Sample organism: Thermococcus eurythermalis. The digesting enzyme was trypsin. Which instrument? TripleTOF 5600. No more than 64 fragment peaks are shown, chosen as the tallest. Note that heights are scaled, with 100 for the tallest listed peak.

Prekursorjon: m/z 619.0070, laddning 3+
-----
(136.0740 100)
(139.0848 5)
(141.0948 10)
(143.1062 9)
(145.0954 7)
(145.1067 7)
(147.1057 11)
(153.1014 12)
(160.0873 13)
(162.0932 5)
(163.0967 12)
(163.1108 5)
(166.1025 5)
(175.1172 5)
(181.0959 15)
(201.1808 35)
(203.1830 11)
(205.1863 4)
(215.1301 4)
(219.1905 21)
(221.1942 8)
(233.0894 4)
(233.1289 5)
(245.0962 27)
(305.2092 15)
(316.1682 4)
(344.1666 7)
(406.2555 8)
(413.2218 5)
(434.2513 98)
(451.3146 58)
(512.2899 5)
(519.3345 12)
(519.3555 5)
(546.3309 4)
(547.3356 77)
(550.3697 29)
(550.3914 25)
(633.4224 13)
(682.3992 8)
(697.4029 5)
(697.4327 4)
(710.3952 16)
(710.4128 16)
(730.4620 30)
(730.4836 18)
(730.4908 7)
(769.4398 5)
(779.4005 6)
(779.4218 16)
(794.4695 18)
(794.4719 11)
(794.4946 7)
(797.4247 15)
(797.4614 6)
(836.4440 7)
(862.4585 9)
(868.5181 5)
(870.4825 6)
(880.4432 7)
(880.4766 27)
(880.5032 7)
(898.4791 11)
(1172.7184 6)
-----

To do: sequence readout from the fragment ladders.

The 3+ precursor at m/z 619.0070 corresponds to a neutral mass of 1853.999 Da.

y-ion series, C-terminus onward, starting at 19.018 (water plus a proton):
y1 451.3146: +432.2968 = K(+304.21)
y2 550.3914: +99.0768 = V
y4 794.4719: +244.0805 = a gap, perhaps D + E, or M(+15.99) + P
Difference between MH+ and the last y ion: 1060.53 = a gap, not read here

In the b series, reading runs from the N-terminus and begins at a proton (1.007):
b1 434.2513: +433.2440 = E with the terminal +304.21
b2 547.3356: +113.0843 = L/I
b3 710.3952: +163.0596 = Y
b4 797.4247: +87.0295 = S
b5 898.4791: +101.0544 = T

Given the precursor mass, the b ion at 898.4791 and the y ion at 794.4719 break bonds that are 163.06 apart: Y

Partial sequence: (itraq8)-ELYSTY{244.0805}VK(itraq8). Any L could be I.

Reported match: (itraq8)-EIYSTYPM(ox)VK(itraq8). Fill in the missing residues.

PM(ox) accounts for the 244.0805 gap (calc. 244.088).
Peptide mass: 1854.006 Da (calculated).

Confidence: firm
Fragment ions: 136.07 (imm(Y)); 245.10 (int. PM(ox)); 305.21 (tag ion); 406.26 (a_1); 434.25 (b_1); 451.31 (y_1); 519.33 (a_2); 547.34 (b_2); 550.39 (y_2); 633.42 (y_3-CH4SO); 682.40 (a_3); 710.40 (b_3); 769.44 (a_4); 779.42 (b_4-H2O); 794.47 (y_4); 797.42 (b_4); 870.48 (a_5); 880.48 (b_5-H2O); 898.48 (b_5)